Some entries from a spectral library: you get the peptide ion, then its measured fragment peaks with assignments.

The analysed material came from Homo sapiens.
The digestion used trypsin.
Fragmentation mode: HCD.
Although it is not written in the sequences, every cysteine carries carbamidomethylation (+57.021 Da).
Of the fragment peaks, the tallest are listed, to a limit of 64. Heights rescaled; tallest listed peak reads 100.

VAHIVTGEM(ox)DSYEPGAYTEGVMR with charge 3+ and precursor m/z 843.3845
BEGIN PEAKS
mass_to_charge: 110.071 | i: 22.6 | label: imm(H)
mass_to_charge: 111.329 | i: 4.7
mass_to_charge: 118.184 | i: 4.5
mass_to_charge: 123.124 | i: 4.5
mass_to_charge: 132.553 | i: 4.9
mass_to_charge: 136.076 | i: 71.1 | label: imm(Y)
mass_to_charge: 136.145 | i: 4.7
mass_to_charge: 147.113 | i: 5.0
mass_to_charge: 148.434 | i: 4.7
mass_to_charge: 151.568 | i: 5.0
mass_to_charge: 155.081 | i: 16.7 | label: int(PG)
mass_to_charge: 166.482 | i: 5.1
mass_to_charge: 175.119 | i: 16.1 | label: y1
mass_to_charge: 183.369 | i: 4.7
mass_to_charge: 191.178 | i: 4.9
mass_to_charge: 197.560 | i: 4.6
mass_to_charge: 204.649 | i: 4.8
mass_to_charge: 207.371 | i: 5.1
mass_to_charge: 226.118 | i: 18.9 | label: int(PGA)
mass_to_charge: 239.033 | i: 4.8
mass_to_charge: 243.233 | i: 4.9
mass_to_charge: 251.150 | i: 5.5 | label: int(HI)
mass_to_charge: 263.069 | i: 13.0 | label: int(M(ox)D)
mass_to_charge: 265.118 | i: 6.3 | label: int(YT)
mass_to_charge: 272.885 | i: 4.8
mass_to_charge: 281.698 | i: 5.7
mass_to_charge: 307.033 | i: 4.8
mass_to_charge: 308.171 | i: 32.4 | label: b3
mass_to_charge: 316.096 | i: 10.4
mass_to_charge: 332.091 | i: 9.5
mass_to_charge: 340.987 | i: 4.8
mass_to_charge: 361.186 | i: 10.9
mass_to_charge: 361.207 | i: 5.8
mass_to_charge: 369.918 | i: 5.5
mass_to_charge: 379.831 | i: 5.7
mass_to_charge: 421.256 | i: 28.5 | label: b4
mass_to_charge: 462.248 | i: 16.9 | label: y4
mass_to_charge: 462.848 | i: 7.5
mass_to_charge: 497.876 | i: 5.1
mass_to_charge: 519.796 | i: 4.5
mass_to_charge: 520.325 | i: 30.7 | label: b5
mass_to_charge: 536.960 | i: 4.6
mass_to_charge: 621.373 | i: 12.4 | label: b6
mass_to_charge: 692.339 | i: 30.8 | label: y6
mass_to_charge: 700.504 | i: 5.1
mass_to_charge: 777.394 | i: 5.9
mass_to_charge: 807.436 | i: 11.6 | label: b8
mass_to_charge: 855.409 | i: 20.4 | label: y7
mass_to_charge: 909.747 | i: 5.9
mass_to_charge: 926.441 | i: 5.4 | label: y8
mass_to_charge: 934.180 | i: 5.4
mass_to_charge: 967.198 | i: 5.6
mass_to_charge: 973.354 | i: 5.5
mass_to_charge: 983.457 | i: 28.6 | label: y9
mass_to_charge: 1080.513 | i: 100.0 | label: y10
mass_to_charge: 1138.517 | i: 8.4 | label: b11-18
mass_to_charge: 1156.524 | i: 8.3 | label: b11
mass_to_charge: 1209.555 | i: 12.0 | label: y11
mass_to_charge: 1228.224 | i: 5.9
mass_to_charge: 1448.644 | i: 10.1 | label: b13
mass_to_charge: 1731.954 | i: 5.5
mass_to_charge: 1809.916 | i: 5.9
mass_to_charge: 1844.383 | i: 5.8
mass_to_charge: 1936.245 | i: 6.0
END PEAKS
Confidence: confident